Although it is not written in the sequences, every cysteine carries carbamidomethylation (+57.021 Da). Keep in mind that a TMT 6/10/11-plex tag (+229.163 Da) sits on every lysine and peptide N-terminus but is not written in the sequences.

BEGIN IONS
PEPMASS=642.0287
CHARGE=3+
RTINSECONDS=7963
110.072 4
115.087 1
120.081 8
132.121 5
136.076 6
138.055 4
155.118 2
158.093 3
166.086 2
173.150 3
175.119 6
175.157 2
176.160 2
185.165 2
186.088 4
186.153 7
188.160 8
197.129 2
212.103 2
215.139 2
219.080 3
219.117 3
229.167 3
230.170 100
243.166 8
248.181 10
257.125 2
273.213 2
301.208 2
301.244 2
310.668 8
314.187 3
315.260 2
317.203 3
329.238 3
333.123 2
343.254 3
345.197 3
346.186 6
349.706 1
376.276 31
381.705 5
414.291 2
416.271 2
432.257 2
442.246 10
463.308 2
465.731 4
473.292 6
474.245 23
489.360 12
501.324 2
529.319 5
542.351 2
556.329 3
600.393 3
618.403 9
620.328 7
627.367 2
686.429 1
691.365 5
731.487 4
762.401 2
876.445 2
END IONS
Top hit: SVGM(+15.99)AANAM(+15.99)VIEIK (confidence 65%); alternatively SVGM(+15.99)AANAM(+15.99)VLEIK (confidence 35%)
The I/L forms fit the peaks equally well.
Precursor neutral mass: 1923.064 Da
Fragment ions for the first candidate: 230.17 (tag ion); 376.28 (y1); 489.36 (y2); 618.40 (y3); 620.33 (b4); 473.29 (b3); 691.37 (b5); 731.49 (y4); 556.33 (b4-CH4SO); 317.20 (b1); 600.39 (y3-H2O); 627.37 (b5-CH4SO); 876.45 (b7); 257.13 (AAN internal); 762.40 (b6); 333.12 (NAM(+15.99) internal); 416.27 (b2)

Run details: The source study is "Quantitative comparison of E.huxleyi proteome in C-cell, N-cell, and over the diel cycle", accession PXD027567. Derived from Emiliania huxleyi. Proteins were proteolysed with trypsin. Fragmentation was carried out by HCD, with Q Exactive HF as the instrument.